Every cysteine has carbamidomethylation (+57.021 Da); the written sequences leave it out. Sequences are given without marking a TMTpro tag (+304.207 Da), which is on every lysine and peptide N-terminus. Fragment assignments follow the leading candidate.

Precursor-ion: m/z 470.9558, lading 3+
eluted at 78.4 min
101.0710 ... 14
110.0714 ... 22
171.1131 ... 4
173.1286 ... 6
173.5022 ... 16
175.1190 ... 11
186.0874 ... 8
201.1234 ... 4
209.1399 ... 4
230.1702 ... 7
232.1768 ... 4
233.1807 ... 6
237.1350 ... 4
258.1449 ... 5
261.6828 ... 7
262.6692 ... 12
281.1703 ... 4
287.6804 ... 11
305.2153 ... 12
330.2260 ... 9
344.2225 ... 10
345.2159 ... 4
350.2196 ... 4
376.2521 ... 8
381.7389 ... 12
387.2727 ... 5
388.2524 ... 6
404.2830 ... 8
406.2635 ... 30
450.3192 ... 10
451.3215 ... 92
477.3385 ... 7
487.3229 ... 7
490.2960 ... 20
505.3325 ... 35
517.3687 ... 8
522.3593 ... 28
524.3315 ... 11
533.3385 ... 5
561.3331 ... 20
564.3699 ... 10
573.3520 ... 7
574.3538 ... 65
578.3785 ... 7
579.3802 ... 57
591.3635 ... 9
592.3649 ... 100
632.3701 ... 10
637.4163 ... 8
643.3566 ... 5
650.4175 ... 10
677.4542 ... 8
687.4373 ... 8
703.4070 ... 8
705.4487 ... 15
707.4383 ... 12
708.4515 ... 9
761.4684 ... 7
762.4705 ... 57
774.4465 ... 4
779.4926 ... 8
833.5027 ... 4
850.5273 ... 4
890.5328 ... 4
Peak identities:
175.1190  y1
387.2727  y3
524.3315  y4
262.6692  y4++
637.4163  y5
708.4515  y6
779.4926  y7
850.5273  y8
376.2521  b1
490.2960  b2
561.3331  b3
632.3701  b4
703.4070  b5
774.4465  b6
762.4705  y7-NH3
381.7389  y7-NH3++
833.5027  y8-NH3
533.3385  a3
350.2196  int(LHV)
110.0714  immonium H
305.2153  tag ion
Proposed peptides:
* ANAAAALHVLR [0.99]
Modifications: only the fixed ones
Molecular formula: C56[13C]7H108N18[15N]2O16
Monoisotopic mass: 1409.8428 Da
Mass error: +2.0 ppm
Backbone bonds with an ion: 9 of 10
Protein: Ras and Rab interactor 1 (Rin1, Q921Q7)
Residues: 73-83
Taxon: Mus musculus
Neutral mass: 1409.846 Da
Stretches of unproven order: V9-L10
Another precursor seems to contribute: TVSLGAGAK, 3+, precursor 471.30. Ions: y1 451.3215, b2 505.3325, y2 522.3593, y3 579.3802, b3 592.3649, y4 650.4175, b4 705.4487, y5 707.4383, b7 890.5328

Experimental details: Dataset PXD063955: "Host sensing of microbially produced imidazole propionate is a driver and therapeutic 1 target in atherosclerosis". The sample analysed here came from Mus musculus. The digesting enzyme was trypsin. Measured on Orbitrap Fusion (HCD).